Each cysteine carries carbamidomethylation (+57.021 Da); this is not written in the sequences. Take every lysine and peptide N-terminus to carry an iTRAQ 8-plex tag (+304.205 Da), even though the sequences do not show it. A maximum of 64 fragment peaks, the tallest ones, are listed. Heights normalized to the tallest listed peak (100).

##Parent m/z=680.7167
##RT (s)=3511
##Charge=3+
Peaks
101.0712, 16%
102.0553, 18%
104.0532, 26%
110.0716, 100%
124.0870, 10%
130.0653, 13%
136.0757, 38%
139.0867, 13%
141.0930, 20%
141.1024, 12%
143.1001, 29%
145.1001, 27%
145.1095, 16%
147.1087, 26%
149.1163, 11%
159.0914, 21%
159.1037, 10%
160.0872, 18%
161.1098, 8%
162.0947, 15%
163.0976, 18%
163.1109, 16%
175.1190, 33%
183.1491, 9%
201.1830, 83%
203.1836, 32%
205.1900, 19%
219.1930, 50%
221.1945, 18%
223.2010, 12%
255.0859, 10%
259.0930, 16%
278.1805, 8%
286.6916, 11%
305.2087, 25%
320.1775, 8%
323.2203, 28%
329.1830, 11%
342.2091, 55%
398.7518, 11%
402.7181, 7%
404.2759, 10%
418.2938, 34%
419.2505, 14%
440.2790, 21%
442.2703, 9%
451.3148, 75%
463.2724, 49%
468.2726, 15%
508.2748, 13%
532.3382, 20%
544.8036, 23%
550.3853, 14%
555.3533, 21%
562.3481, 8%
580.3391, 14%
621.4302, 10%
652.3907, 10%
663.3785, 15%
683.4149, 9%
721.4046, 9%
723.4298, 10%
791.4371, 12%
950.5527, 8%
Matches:
1) IHQIEYAMEAVK (prob. 0.99)
PTMs: only the fixed ones | Chemical formula: C78[13C]14H150N22[15N]2O25S | Intensity explained: 37% | Backbone bonds with an ion: 8 of 11 | Source protein: Proteasome subunit alpha type-1 (PSMA1, P25786) | Stretches of unproven order: A7-A10
Interpreted peaks: 110.0716 is imm(H), 451.3148 is y1, 342.2091 is b3++, 463.2724 is b5++, 136.0757 is imm(Y), 418.2938 is b1, 104.0532 is imm(M), 544.8036 is b6++, 555.3533 is b2, 102.0553 is imm(E), 101.0712 is imm(Q), 550.3853 is y2, 398.7518 is b4++, 683.4149 is b3, 278.1805 is b2++

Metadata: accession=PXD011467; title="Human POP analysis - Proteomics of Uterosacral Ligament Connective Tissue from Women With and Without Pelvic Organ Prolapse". The material is from Homo sapiens. Recorded for this sample: material: uterosacral ligament connective tissue. enzyme=trypsin. The measurements were made on Q Exactive.